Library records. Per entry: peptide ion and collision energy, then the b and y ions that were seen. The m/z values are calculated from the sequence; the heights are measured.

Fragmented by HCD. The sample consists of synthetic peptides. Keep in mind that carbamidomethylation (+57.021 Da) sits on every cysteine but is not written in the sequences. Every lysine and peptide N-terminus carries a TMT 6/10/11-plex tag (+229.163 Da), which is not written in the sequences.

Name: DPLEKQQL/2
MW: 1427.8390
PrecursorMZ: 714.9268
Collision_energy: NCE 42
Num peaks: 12
345.197 100 b1
442.250 7 b2
521.321 7 b5++
542.832 2 y7++
555.334 10 b3
585.350 8 b6++
649.379 4 b7++
684.377 18 b4
745.477 13 y4
874.520 8 y5
987.604 2 y6
1084.656 21 y7

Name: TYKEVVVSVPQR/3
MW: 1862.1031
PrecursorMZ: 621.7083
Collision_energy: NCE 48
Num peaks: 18
175.119 97 y1
303.178 6 y2
331.218 28 b1
400.230 53 y3
426.273 7 b3++
490.794 100 b4++
494.281 13 b2
499.299 12 y4
540.329 89 b5++
586.331 18 y5
589.863 53 b6++
639.397 14 b7++
682.913 6 b8++
685.399 19 y6
784.468 14 y7
883.536 13 y8
980.582 7 b4
1012.579 7 y9

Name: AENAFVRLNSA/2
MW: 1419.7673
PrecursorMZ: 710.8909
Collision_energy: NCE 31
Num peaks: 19
177.087 16 y2
291.130 15 y3
301.207 65 b1
404.214 4 y4
430.250 82 b2
509.288 100 b7++
544.293 38 b3
560.315 19 y5
565.830 20 b8++
615.330 65 b4
622.851 53 b9++
659.383 16 y6
666.367 55 b10++
762.398 95 b5
806.452 20 y7
861.467 45 b6
877.489 27 y8
991.532 41 y9
1120.575 43 y10

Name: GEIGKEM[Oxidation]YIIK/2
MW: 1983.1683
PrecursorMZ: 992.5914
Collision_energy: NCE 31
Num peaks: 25
287.192 3 b1
376.276 100 y1
416.234 28 b2
489.360 45 y2
529.318 19 b3
536.824 4 b6++
586.340 6 b4
602.444 15 y3
691.873 6 b8++
699.925 4 y7++
728.436 16 y8++
748.415 19 b9++
765.507 14 y4
784.978 17 y9++
804.957 32 b10++
912.543 12 y5
943.598 20 b5
1041.585 9 y6
1072.640 31 b6
1219.676 7 b7
1382.739 8 b8
1455.865 10 y8
1495.823 16 b9
1568.949 4 y9
1608.907 27 b10

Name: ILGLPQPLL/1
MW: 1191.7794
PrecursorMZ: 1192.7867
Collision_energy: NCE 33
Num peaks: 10
245.186 4 y2
342.239 45 y3
343.254 34 b1
456.338 24 b2
513.360 98 b3
567.350 13 y5
626.444 100 b4
723.497 3 b5
851.555 33 b6
1061.692 4 b8

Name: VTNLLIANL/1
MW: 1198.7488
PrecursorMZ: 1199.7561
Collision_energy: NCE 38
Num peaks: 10
246.145 1 y2
329.239 35 b1
430.286 23 b2
544.329 87 b3
656.434 5 y6
657.413 100 b4
770.497 75 b5
883.581 20 b6
954.619 7 b7
1068.661 2 b8

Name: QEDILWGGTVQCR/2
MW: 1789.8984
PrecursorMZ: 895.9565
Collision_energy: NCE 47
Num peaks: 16
175.119 24 y1
335.150 8 y2
358.229 25 b1
463.208 4 y3
487.271 15 b2
562.277 4 y4
602.298 100 b3
663.324 1 y5
715.382 20 b4
720.346 2 y6
777.367 5 y7
828.466 13 b5
963.447 3 y8
1076.531 2 y9
1128.589 1 b8
1189.615 3 y10

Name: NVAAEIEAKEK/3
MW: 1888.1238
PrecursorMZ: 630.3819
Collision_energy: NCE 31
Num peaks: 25
344.213 48 b1
376.276 49 y1
431.792 15 y3++
443.282 54 b2
467.310 100 y4++
505.318 30 y2
514.319 35 b3
531.832 19 y5++
585.356 23 b4
588.374 73 y6++
652.895 15 y7++
688.414 33 y8++
692.914 34 b9++
714.398 69 b5
723.932 90 y9++
757.435 44 b10++
773.466 53 y10++
827.482 22 b6
862.576 12 y3
956.525 44 b7
1027.562 8 b8
1062.656 12 y5
1175.740 6 y6
1375.820 8 y8
1446.857 6 y9

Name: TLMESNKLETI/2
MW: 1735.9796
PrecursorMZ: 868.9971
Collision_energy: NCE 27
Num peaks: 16
331.218 22 b1
444.302 21 b2
575.342 17 b3
631.863 29 b7++
688.405 37 b8++
704.385 22 b4
752.926 100 b9++
791.417 7 b5
803.450 64 b10++
832.534 5 y5
905.460 3 b6
946.577 7 y6
1033.609 16 y7
1162.652 11 y8
1293.692 9 y9
1406.776 8 y10

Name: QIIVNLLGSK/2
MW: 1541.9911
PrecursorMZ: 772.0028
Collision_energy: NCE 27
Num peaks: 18
358.229 88 b1
376.276 33 y1
463.308 24 y2
471.313 95 b2
520.329 100 y3
584.397 89 b3
633.413 66 y4
683.465 79 b4
746.497 31 y5
797.508 34 b5
860.540 77 y6
910.592 57 b6
959.609 97 y7
1023.676 66 b7
1072.693 76 y8
1080.698 19 b8
1167.730 14 b9
1185.777 72 y9

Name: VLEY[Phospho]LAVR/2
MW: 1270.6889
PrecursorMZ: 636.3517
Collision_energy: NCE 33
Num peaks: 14
175.119 100 y1
274.187 26 y2
329.239 63 b1
345.224 6 y3
442.323 22 b2
458.309 4 y4
571.365 25 b3
701.338 17 y5
814.395 26 b4
830.381 14 y6
927.479 32 b5
943.465 59 y7
998.516 63 b6
1097.584 38 b7